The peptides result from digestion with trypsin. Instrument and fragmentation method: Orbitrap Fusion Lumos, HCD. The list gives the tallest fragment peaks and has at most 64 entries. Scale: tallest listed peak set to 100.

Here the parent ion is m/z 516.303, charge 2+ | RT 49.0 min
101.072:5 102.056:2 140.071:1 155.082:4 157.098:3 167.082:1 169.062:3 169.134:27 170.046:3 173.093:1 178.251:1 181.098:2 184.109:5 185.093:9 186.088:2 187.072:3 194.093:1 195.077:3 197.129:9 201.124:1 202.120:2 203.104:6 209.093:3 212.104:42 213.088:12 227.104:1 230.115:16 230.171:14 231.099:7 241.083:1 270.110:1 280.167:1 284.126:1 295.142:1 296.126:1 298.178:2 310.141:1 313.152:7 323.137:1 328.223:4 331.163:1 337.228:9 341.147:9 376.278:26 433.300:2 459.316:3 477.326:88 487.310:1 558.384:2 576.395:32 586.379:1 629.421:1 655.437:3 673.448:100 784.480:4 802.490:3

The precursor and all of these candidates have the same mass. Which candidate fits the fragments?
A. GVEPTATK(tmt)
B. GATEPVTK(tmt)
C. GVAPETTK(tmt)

B

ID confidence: near certain
Matched peaks: 673.45 y(4), 477.33 y(2), 212.10 b(3)-18, 576.40 y(3), 169.13 int PV-28, 376.28 y(1), 230.12 b(3), 230.17 cleaved tag, 213.09 int TE-18, 197.13 int PV, 341.15 b(4)-18, 337.23 y(4)(2+), 231.10 int TE, 203.10 int TE-28, 101.07 a(2), 328.22 y(4)-18(2+), 155.08 int AT-18, 784.48 y(5)-18, 209.09 int EP-18, 802.49 y(5), 655.44 y(4)-18, 459.32 y(2)-18, 102.06 Imm-E, 558.38 y(3)-18, 298.18 int PVT, 202.12 a(3), 201.12 int VT, 173.09 int AT, 227.10 int EP, 280.17 int PVT-18